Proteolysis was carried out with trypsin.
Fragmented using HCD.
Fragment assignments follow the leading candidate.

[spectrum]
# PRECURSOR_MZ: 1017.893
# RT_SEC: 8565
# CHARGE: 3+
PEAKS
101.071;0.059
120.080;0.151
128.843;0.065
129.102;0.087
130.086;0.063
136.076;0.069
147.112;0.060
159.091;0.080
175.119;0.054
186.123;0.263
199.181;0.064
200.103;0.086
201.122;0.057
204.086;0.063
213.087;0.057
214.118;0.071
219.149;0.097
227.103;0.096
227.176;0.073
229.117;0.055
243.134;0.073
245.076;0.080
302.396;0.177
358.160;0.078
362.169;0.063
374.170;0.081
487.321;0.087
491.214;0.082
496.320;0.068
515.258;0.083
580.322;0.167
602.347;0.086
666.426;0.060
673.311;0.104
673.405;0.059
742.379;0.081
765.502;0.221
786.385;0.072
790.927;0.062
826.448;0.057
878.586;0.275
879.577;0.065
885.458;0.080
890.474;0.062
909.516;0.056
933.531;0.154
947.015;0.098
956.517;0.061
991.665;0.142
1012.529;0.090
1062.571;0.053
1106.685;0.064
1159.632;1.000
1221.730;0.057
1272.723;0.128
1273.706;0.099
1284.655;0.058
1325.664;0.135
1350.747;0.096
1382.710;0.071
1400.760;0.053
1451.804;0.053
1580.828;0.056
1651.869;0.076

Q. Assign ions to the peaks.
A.
y(10): 1159.632
b(8): 878.586
b(7): 765.502
y(10)^2+: 580.322
y(8): 933.531
imm(F): 120.080
b(9): 991.665
y(11): 1272.723
PEFLAD internal: 673.311
y(11) isotope: 1273.706
b(17)^2+: 947.015
b(12): 1350.747
PE internal: 227.103
y(4): 487.321
y(1)-18: 129.102
y(5): 602.347
AQ internal: 200.103
PEF internal: 374.170
DE internal: 245.076
b(15): 1651.869
IL internal: 227.176
y(25)-18^2+: 1382.710
b(9)^2+: 496.320
b(8) isotope: 879.577
b(10): 1106.685
IL-28 internal: 199.181
y(1)-17: 130.086
b(16)^2+: 890.474
b(14)^2+: 790.927
b(6): 666.426
y(1): 147.112
y(6): 673.405
imm(Q): 101.071
LD-28 internal: 201.122
b(11): 1221.730
b(15)^2+: 826.448
b(14): 1580.828
LD internal: 229.117
b(13): 1451.804
y(12): 1400.760
y(9): 1062.571

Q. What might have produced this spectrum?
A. {"LRIPSVVILDDETEAQLPEFLADIVQK": 0.99}

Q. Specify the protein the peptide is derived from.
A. Sacsin (Sacs, Q9JLC8, Mus musculus), residues 822 to 848.

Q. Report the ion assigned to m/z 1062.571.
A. m/z 1062.571 is labelled y(9), which refers to the last 9 residues (EFLADIVQK), charge 1+.